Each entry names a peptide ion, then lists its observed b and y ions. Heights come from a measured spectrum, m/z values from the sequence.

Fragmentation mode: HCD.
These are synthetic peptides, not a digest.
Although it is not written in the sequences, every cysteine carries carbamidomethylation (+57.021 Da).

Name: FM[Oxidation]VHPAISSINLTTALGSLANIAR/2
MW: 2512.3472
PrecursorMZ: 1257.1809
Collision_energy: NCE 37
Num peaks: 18
175.119 42 y1
295.111 75 b2
394.180 36 b3
531.238 54 b4
699.328 24 b6
801.458 24 y8
812.412 17 b7
985.579 21 y10
1086.627 22 y11
1187.674 36 y12
1300.758 17 y13
1414.801 51 y14
1527.885 15 y15
1614.917 27 y16
1701.949 66 y17
1815.033 20 y18
1886.071 13 y19
1983.123 100 y20

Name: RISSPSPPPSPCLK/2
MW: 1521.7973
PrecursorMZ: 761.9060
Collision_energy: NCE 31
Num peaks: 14
147.113 25 y1
260.197 25 y2
411.727 8 b8++
444.257 17 b4
517.280 92 y4
628.341 100 b6
632.311 8 b12++
701.365 17 y6
798.418 25 y7
822.447 8 b8
895.471 50 y8
1006.532 92 b10
1263.615 17 b12
1376.699 17 b13

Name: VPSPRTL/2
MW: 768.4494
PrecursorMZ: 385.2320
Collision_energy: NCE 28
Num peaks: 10
132.102 8 y1
197.128 13 b2
243.655 4 y4++
284.160 2 b3
287.171 2 y5++
335.698 100 y6++
389.251 1 y3
486.303 60 y4
573.336 59 y5
670.388 49 y6

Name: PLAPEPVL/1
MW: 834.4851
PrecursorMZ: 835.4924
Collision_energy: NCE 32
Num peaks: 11
211.144 15 b2
231.170 7 y2
282.181 32 b3
328.223 100 y3
379.234 7 b4
457.266 4 y4
508.277 28 b5
554.318 41 y5
605.329 2 b6
625.356 12 y6
704.398 8 b7